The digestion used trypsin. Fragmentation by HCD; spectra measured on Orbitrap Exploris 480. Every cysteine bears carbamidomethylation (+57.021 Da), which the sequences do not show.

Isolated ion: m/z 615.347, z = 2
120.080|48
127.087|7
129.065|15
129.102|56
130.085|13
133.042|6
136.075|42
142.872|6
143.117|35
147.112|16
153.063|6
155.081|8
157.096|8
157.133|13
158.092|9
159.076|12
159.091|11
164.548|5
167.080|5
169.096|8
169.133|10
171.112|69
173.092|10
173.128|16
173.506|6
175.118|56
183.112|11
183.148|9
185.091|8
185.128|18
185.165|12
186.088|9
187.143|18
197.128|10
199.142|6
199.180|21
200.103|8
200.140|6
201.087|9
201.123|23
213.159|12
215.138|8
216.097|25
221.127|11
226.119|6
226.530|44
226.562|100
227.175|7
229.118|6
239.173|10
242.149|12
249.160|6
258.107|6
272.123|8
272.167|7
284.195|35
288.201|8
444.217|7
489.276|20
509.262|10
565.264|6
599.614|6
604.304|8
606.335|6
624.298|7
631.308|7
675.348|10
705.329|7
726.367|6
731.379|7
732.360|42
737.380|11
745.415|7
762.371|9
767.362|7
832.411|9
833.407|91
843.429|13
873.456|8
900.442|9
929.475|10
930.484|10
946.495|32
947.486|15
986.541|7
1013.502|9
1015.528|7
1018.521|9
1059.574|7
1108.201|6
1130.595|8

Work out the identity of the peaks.
175.118 [y1]; 489.276 [y5]; 604.304 [y6]; 732.360 [y8]; 833.407 [y9]; 946.495 [y10]; 1059.574 [y11]; 171.112 [b2]; 284.195 [b3]; 158.092 [y1-NH3]; 143.117 [a2]; 606.335 [precursor-H2O++]

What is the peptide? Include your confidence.
VALITGADSGIGR
Certainty: 99%
Competing matches: none close

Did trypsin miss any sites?
None.